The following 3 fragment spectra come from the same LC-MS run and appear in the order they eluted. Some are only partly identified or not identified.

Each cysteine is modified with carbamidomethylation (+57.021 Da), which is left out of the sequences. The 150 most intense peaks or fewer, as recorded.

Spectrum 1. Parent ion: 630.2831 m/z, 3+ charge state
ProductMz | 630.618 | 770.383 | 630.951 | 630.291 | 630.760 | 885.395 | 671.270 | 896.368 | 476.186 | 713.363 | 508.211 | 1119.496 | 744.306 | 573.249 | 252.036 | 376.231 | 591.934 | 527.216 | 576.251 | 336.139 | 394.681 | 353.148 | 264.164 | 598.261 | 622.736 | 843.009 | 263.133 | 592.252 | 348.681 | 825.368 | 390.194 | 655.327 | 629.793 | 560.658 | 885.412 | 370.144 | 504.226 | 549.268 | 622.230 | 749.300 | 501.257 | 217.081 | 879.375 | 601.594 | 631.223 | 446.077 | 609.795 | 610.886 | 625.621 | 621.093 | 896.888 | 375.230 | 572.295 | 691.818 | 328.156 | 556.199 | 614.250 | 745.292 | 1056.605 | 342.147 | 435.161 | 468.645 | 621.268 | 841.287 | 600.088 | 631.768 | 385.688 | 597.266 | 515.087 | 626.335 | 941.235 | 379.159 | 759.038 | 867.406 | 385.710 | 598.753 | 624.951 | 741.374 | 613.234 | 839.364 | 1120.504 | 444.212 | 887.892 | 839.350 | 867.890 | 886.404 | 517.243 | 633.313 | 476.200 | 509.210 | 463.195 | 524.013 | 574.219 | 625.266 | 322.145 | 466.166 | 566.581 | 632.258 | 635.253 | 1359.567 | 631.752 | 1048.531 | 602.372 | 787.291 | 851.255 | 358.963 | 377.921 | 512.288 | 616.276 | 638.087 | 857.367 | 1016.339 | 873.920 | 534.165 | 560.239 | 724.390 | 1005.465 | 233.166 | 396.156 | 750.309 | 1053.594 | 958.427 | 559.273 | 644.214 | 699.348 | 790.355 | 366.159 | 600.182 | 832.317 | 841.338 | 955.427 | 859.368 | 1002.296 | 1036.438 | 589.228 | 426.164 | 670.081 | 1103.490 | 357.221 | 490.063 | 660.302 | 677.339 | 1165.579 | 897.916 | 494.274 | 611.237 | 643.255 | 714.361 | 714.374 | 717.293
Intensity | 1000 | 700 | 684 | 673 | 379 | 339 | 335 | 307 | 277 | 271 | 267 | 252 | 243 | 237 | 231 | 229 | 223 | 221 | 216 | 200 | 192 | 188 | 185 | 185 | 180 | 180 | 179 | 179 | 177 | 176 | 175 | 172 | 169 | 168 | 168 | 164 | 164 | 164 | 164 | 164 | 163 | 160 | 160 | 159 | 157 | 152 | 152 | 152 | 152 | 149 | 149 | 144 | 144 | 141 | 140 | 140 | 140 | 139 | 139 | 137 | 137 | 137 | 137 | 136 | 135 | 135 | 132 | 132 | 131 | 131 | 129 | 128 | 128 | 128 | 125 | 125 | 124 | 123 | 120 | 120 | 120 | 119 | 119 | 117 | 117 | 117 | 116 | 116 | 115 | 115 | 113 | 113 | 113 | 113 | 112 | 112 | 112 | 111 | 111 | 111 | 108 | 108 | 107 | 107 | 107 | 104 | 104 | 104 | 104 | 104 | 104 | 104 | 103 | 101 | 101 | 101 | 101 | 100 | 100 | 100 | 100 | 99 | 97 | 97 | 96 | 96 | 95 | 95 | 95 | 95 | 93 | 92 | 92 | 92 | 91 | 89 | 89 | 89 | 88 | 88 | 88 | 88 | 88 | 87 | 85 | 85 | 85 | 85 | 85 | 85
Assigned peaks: 770.383 (y7); 671.270 (b6); 713.363 (y6); 508.211 (b5); 1119.496 (y10); 336.139 (b6^2); 353.148 (b4-18); 885.412 (y8); 749.300 (b14-17^2); 609.795 (y11^2); 375.230 (y3); 385.688 (y7^2); 626.335 (y5); 867.406 (y8-18); 839.364 (b8-18); 1120.504 (y10 iso1); 887.892 (y16-17^2); 867.890 (y15^2); 509.210 (b5 iso1); 632.258 (b12^2); 1359.567 (b13-18); 512.288 (y4); 857.367 (b8); 560.239 (b10^2); 396.156 (internal GSNH); 859.368 (y15-17^2); 357.221 (y3-18); 494.274 (y4-18); 714.361 (y6 iso1)
Sequence: PGESHYVSFDGSNHSIR
Confidence: 99%
PTMs: none
Share of listed intensity explained: 20%
Measured neutral mass: 1887.827 Da
Cleavage: one end was not made by the enzyme
Stretches of unproven order: P1-G2, E3-H5, S15-R17

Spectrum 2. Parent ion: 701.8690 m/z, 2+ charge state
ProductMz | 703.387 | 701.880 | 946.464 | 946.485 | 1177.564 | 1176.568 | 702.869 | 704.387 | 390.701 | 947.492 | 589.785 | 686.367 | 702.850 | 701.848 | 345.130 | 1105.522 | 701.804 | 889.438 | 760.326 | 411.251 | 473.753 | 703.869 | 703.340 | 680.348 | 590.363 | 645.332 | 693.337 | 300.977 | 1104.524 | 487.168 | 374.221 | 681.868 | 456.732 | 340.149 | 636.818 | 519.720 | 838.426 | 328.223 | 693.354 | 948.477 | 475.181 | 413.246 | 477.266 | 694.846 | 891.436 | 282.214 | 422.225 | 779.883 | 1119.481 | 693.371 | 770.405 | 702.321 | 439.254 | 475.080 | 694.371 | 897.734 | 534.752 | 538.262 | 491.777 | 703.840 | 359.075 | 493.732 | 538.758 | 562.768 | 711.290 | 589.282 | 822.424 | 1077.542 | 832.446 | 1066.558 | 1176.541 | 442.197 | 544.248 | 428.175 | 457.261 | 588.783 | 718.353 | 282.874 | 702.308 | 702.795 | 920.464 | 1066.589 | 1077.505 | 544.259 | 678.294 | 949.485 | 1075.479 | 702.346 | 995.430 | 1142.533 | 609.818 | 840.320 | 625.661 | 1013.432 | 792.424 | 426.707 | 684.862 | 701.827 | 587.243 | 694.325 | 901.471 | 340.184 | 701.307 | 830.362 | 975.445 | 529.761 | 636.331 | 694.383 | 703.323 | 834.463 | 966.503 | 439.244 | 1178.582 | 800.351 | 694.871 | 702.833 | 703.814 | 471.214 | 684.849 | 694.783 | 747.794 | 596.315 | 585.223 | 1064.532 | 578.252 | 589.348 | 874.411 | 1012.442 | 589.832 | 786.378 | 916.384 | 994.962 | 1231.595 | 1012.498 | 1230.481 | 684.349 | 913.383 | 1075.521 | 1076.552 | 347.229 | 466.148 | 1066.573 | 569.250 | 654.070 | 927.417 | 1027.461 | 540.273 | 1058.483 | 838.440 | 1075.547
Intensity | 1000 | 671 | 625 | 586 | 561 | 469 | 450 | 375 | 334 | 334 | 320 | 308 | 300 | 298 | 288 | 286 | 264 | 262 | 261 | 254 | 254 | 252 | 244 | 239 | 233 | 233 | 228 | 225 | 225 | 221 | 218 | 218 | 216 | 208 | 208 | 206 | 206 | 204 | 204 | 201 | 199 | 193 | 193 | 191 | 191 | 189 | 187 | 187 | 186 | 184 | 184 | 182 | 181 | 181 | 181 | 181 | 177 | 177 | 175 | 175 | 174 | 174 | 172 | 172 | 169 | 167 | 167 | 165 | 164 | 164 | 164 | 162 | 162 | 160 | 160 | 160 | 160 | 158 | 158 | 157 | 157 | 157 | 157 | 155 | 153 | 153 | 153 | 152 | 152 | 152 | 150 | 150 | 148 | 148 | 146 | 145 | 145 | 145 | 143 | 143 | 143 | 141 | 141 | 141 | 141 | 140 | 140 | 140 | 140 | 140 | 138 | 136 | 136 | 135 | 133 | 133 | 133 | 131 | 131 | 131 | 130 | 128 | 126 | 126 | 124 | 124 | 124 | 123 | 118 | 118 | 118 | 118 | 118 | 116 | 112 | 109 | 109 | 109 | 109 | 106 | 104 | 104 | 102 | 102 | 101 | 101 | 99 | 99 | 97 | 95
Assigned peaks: none
Sequence: no peptide assigned
Measured neutral mass: 1401.723 Da

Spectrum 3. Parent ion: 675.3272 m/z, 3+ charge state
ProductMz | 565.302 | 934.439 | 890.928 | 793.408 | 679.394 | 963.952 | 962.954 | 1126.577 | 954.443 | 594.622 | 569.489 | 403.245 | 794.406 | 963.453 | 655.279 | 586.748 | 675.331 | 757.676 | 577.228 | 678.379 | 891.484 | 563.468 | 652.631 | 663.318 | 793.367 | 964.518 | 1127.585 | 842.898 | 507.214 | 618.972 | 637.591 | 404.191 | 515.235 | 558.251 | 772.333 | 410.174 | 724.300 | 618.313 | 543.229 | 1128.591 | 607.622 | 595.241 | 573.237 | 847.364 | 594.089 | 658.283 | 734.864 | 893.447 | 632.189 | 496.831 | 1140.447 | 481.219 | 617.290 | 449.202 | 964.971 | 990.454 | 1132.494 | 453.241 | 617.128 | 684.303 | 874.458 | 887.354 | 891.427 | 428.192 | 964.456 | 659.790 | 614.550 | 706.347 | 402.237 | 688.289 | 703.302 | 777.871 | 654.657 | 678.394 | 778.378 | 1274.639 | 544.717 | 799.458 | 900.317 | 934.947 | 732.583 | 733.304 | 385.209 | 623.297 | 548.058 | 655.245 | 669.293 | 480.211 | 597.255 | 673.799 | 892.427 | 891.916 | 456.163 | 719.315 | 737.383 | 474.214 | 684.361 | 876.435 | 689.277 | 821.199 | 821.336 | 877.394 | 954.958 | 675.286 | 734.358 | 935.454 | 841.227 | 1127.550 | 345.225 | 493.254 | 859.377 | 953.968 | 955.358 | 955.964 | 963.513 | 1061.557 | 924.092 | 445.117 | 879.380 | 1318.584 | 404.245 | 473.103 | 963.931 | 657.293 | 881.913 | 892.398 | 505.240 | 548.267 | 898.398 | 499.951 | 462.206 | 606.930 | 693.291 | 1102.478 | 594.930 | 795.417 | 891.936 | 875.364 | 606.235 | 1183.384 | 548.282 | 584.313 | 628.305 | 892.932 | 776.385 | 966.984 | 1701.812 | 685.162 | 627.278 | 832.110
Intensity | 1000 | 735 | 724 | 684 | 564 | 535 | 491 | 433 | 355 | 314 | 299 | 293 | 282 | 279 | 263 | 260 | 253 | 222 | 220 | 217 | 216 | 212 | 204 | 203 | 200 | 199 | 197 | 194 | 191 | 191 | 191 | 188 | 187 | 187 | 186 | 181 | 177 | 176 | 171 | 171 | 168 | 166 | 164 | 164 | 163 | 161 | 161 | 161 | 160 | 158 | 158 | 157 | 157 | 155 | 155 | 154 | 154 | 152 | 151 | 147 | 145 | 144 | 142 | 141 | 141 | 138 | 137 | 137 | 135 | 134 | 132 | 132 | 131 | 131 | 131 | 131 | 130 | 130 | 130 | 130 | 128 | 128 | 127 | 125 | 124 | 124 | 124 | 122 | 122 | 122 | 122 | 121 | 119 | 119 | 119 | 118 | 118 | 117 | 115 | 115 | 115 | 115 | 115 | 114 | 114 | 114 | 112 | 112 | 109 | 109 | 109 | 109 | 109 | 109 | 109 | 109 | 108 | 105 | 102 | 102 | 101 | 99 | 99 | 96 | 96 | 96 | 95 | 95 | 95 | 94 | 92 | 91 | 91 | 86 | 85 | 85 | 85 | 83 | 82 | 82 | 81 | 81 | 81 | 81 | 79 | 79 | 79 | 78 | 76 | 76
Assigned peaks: 565.302 (y5); 934.439 (y17^2); 890.928 (y16^2); 793.408 (y7); 963.952 (y18^2 iso2); 962.954 (y18^2); 1126.577 (y10); 954.443 (y18-17^2); 794.406 (y7 iso1); 963.453 (y18^2 iso1); 655.279 (internal PESGHF); 675.331 (precursor^3); 1127.585 (y10 iso1); 1128.591 (y10 iso2); 734.864 (y13^2 iso1); 891.427 (y16^2 iso1); 964.456 (y18^2 iso3); 402.237 (y4); 777.871 (y14^2); 678.394 (y6); 778.378 (y14^2 iso1); 934.947 (y17^2 iso1); 733.304 (b8-18); 385.209 (y4-17); 623.297 (y17^3); 734.358 (y13^2); 935.454 (y17^2 iso2); 345.225 (y3); 963.513 (y9); 881.913 (y16-18^2); 898.398 (b9); 891.936 (y16^2 iso2); 548.282 (y5-17); 776.385 (y7-17)
Sequence: VGSPESGHFYGLDLYGGLR
Confidence: 99%
PTMs: none
Share of listed intensity explained: 35%
Measured neutral mass: 2022.960 Da
Cleavage: one end was not made by the enzyme
Stretches of unproven order: P4-E5, G7-F9, G11-L12, G17-R19

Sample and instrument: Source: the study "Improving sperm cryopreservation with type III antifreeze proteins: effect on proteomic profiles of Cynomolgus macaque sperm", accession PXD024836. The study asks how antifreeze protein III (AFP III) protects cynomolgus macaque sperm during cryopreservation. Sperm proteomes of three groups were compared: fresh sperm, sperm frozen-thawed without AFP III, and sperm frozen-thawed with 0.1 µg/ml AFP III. Conditions of this sample: organism: Macaca fascicularis; material: sperm. Proteins were proteolysed with trypsin. Measurements were performed with timsTOF Pro as the instrument.